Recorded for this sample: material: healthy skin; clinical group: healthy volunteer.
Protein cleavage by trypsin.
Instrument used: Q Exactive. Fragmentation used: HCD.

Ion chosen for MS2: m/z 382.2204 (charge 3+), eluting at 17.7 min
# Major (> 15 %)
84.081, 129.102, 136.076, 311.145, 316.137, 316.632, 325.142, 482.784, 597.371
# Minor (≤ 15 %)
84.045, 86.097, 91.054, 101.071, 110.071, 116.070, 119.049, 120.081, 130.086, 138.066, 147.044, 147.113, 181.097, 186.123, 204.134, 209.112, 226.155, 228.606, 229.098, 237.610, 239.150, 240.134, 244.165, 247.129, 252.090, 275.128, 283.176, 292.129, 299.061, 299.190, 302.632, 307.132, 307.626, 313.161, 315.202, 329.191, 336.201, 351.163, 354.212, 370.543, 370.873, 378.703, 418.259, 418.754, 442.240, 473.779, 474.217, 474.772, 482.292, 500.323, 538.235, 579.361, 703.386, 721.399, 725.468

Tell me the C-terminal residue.
Lysine, symbol K.

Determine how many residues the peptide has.
The peptide is 10 residues long.

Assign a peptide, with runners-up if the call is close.
YQQKPGKAPK
Confidence: very strong

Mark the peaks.
84.045 (Q-NH3 immonium), 84.081 (K-NH3 immonium), 101.071 (Q immonium), 129.102 (y1-H2O), 130.086 (y1-NH3), 136.076 (Y immonium), 147.113 (y1), 226.155 (y2-H2O), 244.165 (y2), 283.176 (internal KPG), 292.129 (b2), 299.190 (y6(2+)), 315.202 (y3), 354.212 (internal QKP), 418.754 (y8-NH3(2+)), 442.240 (b8-H2O(2+)), 482.784 (y9-NH3(2+)), 500.323 (y5), 597.371 (y6), 725.468 (y7)

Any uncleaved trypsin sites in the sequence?
No cut occurred after K7, so the count is 1.

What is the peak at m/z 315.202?
You are looking at y3 at m/z 315.202, which corresponds to the last 3 residues (APK), charge 1+.